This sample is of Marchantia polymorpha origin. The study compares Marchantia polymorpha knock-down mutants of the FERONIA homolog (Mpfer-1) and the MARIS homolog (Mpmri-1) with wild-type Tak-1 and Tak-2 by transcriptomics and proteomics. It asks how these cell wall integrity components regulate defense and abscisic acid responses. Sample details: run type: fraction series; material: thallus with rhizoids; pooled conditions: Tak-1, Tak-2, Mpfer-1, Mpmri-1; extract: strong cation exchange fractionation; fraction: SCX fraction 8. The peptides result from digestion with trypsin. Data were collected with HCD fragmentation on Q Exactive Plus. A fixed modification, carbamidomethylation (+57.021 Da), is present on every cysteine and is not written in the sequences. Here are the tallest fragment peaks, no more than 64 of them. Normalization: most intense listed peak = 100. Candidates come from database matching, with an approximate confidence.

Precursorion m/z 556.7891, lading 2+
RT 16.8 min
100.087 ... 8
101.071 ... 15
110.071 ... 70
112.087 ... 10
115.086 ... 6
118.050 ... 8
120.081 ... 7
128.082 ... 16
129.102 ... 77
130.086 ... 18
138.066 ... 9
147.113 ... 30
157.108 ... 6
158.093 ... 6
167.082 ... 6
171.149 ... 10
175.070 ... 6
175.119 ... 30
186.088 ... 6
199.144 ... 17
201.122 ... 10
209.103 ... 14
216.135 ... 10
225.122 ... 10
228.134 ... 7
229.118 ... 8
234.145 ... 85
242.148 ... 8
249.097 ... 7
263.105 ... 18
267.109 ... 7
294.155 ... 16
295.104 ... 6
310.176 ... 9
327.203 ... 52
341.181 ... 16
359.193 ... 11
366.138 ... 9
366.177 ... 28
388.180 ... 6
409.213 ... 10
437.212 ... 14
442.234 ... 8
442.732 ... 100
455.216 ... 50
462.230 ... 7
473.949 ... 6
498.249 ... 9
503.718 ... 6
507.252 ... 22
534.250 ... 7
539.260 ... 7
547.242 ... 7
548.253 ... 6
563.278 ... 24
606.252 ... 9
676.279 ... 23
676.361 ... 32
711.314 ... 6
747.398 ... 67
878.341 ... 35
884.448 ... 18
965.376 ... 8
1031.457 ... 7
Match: VEHALTESAR - 99%
Molecular formula: C46H77N15O17; Monoisotopic mass: 1111.5622 Da; Matched intensity: 39%; Bond coverage: 7 of 9; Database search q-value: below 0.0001; Source protein: GB1/RHD3-type G domain-containing protein (AXG93_3168s1000, A0A176WG17); Protein positions: 559-568; Organism: Marchantia polymorpha; Stretches of unproven order: E7-A9
Ion assignments: y1 +R = 175.119 | y4 +ESA = 462.230 | y5 +T = 563.278 | y6 +L = 676.361 | y7 +A = 747.398 | y8 +H = 884.448 | y8²⁺ = 442.732 | y9²⁺ +E = 507.252 | b2 +VE = 229.118 | b3 +H = 366.177 | b4 +A = 437.212 | y1-H2O = 157.108 | y1-NH3 = 158.093 | y9-H2O²⁺ = 498.249 | a2 = 201.122 | immonium H = 110.071 | immonium R-NH3 = 112.087